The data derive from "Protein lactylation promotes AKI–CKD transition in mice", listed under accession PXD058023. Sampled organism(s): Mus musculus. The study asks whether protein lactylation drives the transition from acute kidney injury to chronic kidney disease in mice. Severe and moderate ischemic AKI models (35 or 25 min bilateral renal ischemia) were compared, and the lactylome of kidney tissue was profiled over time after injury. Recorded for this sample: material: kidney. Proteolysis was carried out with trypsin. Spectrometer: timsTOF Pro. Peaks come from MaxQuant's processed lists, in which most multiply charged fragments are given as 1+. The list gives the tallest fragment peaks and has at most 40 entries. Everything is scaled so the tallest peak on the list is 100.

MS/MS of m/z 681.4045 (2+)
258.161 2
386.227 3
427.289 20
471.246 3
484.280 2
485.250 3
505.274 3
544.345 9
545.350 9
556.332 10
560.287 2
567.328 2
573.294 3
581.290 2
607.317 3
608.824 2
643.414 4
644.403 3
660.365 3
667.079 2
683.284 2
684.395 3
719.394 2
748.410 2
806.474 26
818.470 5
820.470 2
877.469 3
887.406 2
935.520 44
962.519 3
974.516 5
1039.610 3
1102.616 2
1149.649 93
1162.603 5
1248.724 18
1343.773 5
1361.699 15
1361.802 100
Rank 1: LVK[hydroxyisobutyryl]EYVGQVLK (0.90)
Mods: hydroxyisobutyrylation on K3
Precursor error: -1.6 ppm
Explained intensity: 78%
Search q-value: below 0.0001
Protein: Interferon regulatory factor 3 (Irf3, P70671)
Position in protein: 249-259
Organism: Mus musculus
Observed mass: 1360.794 Da
Order not shown by the fragments: G7-V9, L10-K11
Ions assigned:
544.345: y5
643.414: y6
806.474: y7
935.520: y8
1149.649: y9
1248.724: y10
427.289: b3
556.332: b4
719.394: b5
818.470: b6
1102.616: b9
1361.802: p